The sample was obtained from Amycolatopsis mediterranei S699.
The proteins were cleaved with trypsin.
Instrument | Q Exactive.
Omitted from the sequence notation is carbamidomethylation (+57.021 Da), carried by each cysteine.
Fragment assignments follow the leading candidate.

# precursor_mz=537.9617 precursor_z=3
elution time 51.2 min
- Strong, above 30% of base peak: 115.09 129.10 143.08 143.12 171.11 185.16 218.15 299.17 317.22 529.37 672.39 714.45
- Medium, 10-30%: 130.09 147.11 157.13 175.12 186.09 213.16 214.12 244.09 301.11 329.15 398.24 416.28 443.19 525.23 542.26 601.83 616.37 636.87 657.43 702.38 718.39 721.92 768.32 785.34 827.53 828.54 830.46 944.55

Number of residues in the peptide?
Residue count: 16.

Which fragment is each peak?
- 115.09: a2+
- 129.10: y1-H2O+
- 130.09: y1-NH3+
- 143.08: b2+
- 143.12: internal LG-CO
- 147.11: y1+
- 171.11: internal LG
- 185.16: internal LV-CO
- 186.09: internal GQ
- 213.16: internal LV
- 214.12: b3+
- 218.15: y2+
- 244.09: internal DQ
- 299.17: internal QLG
- 301.11: internal ADN
- 317.22: y3+
- 329.15: b4+
- 398.24: internal GQLV
- 416.28: y4+
- 443.19: b5+
- 525.23: b6-NH3+
- 529.37: y5+
- 542.26: b6+
- 657.43: y6+
- 714.45: y7+
- 768.32: b8-NH3+
- 785.34: b8+
- 827.53: y8+

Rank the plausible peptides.
AAADNVDQLGQLVVAK
Confidence in the match: firm